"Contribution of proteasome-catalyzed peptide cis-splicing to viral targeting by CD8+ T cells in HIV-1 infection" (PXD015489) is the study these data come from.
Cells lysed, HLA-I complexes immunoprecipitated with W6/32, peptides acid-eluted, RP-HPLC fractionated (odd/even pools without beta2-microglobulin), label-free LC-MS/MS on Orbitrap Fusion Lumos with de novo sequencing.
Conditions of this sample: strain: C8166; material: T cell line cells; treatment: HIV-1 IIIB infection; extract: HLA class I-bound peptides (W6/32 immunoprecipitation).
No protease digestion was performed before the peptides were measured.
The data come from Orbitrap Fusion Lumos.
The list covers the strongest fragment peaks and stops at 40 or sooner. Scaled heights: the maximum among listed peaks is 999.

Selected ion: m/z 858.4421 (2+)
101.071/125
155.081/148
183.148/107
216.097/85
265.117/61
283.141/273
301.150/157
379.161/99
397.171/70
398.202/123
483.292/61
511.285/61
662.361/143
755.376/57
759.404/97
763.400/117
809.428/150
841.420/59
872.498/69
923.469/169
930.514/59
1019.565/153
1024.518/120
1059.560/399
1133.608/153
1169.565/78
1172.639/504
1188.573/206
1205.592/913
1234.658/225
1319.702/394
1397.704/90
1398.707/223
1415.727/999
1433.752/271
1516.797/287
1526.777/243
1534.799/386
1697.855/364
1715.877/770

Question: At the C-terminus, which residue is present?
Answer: That is tyrosine (Y).

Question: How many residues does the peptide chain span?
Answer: Peptide length = 15 residues.

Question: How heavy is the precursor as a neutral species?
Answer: Result 1714.870 Da; calc: (m/z − 1.00728) × 2.

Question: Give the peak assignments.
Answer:
- y3, 397.171
- y10, 1205.592
- y12, 1415.727
- b3, 301.150
- b4, 398.202
- b5, 511.285
- b9, 930.514
- b10, 1059.560
- b11, 1172.639
- b12, 1319.702
- b13, 1433.752
- b14, 1534.799
- y2-H2O, 265.117
- y3-H2O, 379.161
- y10-NH3, 1188.573
- y12-NH3, 1398.707
- b2-H2O, 155.081
- b3-H2O, 283.141
- b14-H2O, 1516.797
- a5, 483.292
- precursor, 1715.877
- internal-NT, 216.097
- internal-PKGHEI, 662.361
- immonium Q, 101.071

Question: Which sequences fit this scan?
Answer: ATQPIPKGHEIFNTY
ID confidence: almost certain

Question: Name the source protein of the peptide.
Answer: N-lysine methyltransferase SETD6 (SETD6, Q8TBK2), residues 271 to 285.

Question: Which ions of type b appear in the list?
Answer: b3, b4, b5, b9, b10, b11, b12, b13 and b14.

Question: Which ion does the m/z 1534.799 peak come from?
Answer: That's b14 at m/z 1534.799, in other words the first 14 residues (ATQPIPKGHEIFNT), charge 1+.